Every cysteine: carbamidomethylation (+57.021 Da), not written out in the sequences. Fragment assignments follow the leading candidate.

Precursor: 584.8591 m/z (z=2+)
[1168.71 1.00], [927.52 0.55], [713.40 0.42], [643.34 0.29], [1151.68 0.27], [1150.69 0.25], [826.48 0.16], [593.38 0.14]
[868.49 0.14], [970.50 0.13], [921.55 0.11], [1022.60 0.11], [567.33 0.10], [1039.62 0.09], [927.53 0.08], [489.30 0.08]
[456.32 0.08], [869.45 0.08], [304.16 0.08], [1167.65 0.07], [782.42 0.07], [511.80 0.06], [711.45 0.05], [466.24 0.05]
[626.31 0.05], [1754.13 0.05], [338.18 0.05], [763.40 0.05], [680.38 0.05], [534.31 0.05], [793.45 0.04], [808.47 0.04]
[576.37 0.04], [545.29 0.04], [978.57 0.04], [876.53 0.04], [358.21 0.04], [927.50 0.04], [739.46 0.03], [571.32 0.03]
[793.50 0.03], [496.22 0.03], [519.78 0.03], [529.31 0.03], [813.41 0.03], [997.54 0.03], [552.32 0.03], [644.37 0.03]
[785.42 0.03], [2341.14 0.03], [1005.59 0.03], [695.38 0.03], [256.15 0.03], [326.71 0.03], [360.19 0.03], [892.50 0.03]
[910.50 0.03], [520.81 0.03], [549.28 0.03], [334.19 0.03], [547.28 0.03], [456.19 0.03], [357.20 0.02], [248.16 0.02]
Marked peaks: precursor 1168.71, y8 927.52, y6 713.40, y7 826.48, b5 593.38, b8 921.55, b9 1022.60, y4 489.30, b4 456.32, b9^2 511.80, internal HSLQ 466.24, internal IHS 338.18, y7-H2O 808.47, y3-H2O 358.21, b7 793.50, y6-H2O 695.38, y8-NH3 910.50, y9^2 520.81, y6^2 357.20, y2 248.16
Best candidate: KLTIHSLQTK
ID confidence: 0.99
Modified residues: none; Mass error: +5.2 ppm; Intensity explained: 52%; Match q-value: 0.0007; Measured neutral mass: 1167.704 Da

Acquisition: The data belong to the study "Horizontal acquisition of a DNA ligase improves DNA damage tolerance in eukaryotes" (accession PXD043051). The sample was taken from Adineta vaga. Experimental condition: material: whole animal soluble protein extract. The enzyme used for digestion was trypsin. The instrument used was timsTOF Pro.